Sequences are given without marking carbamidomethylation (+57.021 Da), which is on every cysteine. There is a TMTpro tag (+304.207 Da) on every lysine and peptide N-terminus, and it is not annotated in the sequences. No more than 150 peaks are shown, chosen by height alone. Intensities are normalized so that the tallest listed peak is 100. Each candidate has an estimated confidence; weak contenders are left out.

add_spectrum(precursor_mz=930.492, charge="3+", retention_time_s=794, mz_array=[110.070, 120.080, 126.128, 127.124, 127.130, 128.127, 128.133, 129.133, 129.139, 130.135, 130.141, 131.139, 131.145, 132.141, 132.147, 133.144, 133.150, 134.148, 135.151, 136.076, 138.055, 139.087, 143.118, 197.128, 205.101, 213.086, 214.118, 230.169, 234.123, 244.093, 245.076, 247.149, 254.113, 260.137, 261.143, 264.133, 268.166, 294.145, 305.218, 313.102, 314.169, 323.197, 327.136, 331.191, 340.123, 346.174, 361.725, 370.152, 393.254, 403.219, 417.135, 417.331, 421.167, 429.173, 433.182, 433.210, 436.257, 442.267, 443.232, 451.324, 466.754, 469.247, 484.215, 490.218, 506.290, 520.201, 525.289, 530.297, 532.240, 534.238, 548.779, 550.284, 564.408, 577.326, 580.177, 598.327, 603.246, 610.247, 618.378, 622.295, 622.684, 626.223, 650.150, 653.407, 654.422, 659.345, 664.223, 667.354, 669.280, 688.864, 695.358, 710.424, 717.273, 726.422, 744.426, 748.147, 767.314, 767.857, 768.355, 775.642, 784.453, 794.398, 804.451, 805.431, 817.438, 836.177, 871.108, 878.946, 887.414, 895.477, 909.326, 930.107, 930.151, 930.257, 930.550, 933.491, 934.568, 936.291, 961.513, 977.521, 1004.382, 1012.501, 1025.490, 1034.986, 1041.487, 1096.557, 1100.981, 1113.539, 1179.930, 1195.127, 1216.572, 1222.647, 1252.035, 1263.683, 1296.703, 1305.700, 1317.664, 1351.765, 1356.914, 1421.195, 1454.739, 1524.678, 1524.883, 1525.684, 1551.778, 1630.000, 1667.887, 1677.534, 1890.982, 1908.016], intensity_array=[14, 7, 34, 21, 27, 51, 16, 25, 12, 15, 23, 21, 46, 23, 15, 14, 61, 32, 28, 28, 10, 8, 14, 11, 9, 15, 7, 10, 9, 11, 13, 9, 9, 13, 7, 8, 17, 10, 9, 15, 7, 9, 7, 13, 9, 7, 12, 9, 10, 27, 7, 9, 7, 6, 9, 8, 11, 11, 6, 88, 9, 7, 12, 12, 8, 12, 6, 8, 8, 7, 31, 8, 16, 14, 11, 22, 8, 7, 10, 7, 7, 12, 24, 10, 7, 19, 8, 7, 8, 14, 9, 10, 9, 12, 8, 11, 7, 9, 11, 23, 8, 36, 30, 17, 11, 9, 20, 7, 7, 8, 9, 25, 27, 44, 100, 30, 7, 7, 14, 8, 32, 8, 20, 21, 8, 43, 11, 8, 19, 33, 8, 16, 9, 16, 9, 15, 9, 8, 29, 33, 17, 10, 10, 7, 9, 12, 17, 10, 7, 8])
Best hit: SNAIDQYVTGTIGEDEDLIK (confidence 0.90)
Modifications: only the fixed ones
Formula: C109[13C]14H199N25[15N]4O43
Bonds covered: 9 of 19
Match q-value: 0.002
Protein match: Bifunctional purine biosynthesis protein ATIC (ATIC, P31939)
Taxon: Homo sapiens
Termini: one end was not made by the enzyme
Explained peaks: tag reporter = 126.128, tag reporter = 127.124, tag reporter = 127.130, tag reporter = 128.127, tag reporter = 128.133, tag reporter = 129.133, tag reporter = 129.139, tag reporter = 130.135, tag reporter = 130.141, tag reporter = 131.139, tag reporter = 131.145, tag reporter = 132.141, tag reporter = 132.147, tag reporter = 133.144, tag reporter = 133.150, tag reporter = 134.148, tag reporter = 135.151, Y immonium = 136.076, y1 = 451.324, b2 = 506.290, y2 = 564.408, b3 = 577.326, b5 = 805.431, b6 = 933.491, b7 = 1096.557, y8 = 1222.647, b11 = 1454.739

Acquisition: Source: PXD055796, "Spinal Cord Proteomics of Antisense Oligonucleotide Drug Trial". Organism: Homo sapiens. Sample conditions: run type: fraction series; material: spinal cord tissue; extract: high-pH reversed-phase peptide fraction; fraction: 57. enzyme=trypsin. Precursors were fragmented using HCD; instrument: Orbitrap Astral.